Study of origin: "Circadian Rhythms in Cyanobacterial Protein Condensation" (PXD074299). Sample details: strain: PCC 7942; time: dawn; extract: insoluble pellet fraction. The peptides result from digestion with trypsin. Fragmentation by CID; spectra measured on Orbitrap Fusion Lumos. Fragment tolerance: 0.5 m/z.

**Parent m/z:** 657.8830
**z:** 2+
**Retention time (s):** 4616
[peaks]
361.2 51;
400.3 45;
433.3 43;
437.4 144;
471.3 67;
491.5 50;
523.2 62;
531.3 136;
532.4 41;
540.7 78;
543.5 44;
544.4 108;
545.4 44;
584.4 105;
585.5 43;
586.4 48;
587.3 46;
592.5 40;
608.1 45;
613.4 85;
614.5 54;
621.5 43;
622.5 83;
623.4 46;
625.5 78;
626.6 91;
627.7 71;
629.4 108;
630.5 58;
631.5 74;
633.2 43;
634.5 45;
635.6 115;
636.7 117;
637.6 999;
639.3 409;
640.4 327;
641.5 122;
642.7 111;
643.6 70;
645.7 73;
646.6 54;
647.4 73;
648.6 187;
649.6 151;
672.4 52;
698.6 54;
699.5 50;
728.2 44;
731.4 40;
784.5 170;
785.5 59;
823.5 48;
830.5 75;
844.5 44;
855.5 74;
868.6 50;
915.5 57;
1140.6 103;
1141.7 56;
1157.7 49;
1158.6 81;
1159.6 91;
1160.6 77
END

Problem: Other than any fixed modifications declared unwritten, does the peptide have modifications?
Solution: Yes. Modification entry: a TMT 6/10/11-plex tag on the N-terminus.

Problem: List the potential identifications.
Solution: (+229.16)-GLALAEALGDR
Chance of being right: 0.99

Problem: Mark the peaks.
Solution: 531.3: y5; 731.4: y7 +AE; 844.5: y8 +L; 915.5: y9 +A; 400.3: b2 +(+229.16)-GL; 471.3: b3 +A; 584.4: b4 +L; 784.5: b6 +AE; 855.5: b7 +A; 1140.6: b10 +LGD; 648.6: prec-H2O(2+); 532.4: y5+i; 585.5: b4+i; 785.5: b6+i; 1141.7: b10+i